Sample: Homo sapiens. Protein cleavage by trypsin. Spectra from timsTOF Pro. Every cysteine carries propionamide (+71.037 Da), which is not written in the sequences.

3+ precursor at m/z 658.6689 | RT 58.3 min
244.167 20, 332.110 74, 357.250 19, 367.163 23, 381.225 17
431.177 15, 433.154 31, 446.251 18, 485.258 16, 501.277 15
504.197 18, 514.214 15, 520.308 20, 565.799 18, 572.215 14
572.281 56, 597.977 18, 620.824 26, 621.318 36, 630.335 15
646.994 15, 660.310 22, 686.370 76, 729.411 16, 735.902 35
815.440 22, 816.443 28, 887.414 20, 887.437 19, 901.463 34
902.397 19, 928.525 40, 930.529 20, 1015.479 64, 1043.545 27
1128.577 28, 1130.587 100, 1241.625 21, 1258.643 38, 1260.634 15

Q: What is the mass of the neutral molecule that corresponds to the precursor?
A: Result 1972.985 Da; calc: (m/z − 1.00728) × 3.

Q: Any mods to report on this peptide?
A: No, nothing to report.

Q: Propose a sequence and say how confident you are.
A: ATSDEVLQSDLSAHYIPK
How sure: 99%

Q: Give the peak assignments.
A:
mz,ion
244.167,y2
357.250,y3
520.308,y4
815.440,y7
928.525,y8
1043.545,y9
1130.587,y10
565.799,y10++
1258.643,y11
686.370,y12++
735.902,y13++
901.463,y16++
504.197,b5
1241.625,y11-NH3
620.824,y11-H2O++
621.318,y11-NH3++
332.110,internal SDE
431.177,internal SDEV
433.154,internal TSDE

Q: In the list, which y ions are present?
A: y2, y3, y4, y7, y8, y9, y10, y11, y12, y13 and y16.

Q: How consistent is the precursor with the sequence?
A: theoretical_mz=658.6653; error=+5.4 ppm.

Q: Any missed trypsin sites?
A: Count: 0.

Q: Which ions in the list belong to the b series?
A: b5.